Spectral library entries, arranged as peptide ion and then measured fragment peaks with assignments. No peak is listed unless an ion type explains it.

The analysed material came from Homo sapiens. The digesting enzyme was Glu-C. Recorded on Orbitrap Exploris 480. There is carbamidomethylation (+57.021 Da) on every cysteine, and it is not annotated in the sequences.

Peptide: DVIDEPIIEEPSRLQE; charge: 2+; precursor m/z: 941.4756
183.149	15	internal-PI-CO
187.108	32	a2
201.123	4	internal-ID-CO
211.144	12	internal-PI
215.103	43	b2
229.118	10	internal-ID
245.077	9	internal-DE
324.228	5	internal-PII
328.187	10	b3
342.129	7	internal-DEP
358.161	11	internal-IDE
443.214	13	b4
453.271	5	internal-EPII
455.213	5	internal-IDEP
544.262	4	a5
572.260	8	b5
582.317	6	internal-PIIEE
655.852	8	y11 2+
669.307	5	b6
711.379	3	y6-H2O
712.365	5	y6-NH3
729.390	54	y6
782.395	4	b7
840.424	5	y7-H2O
858.431	29	y7
969.464	5	y8-H2O
987.475	46	y8
1100.559	40	y9
1213.644	11	y10
1310.696	100	y11
1439.740	9	y12
1554.766	19	y13
Probability correct: 99%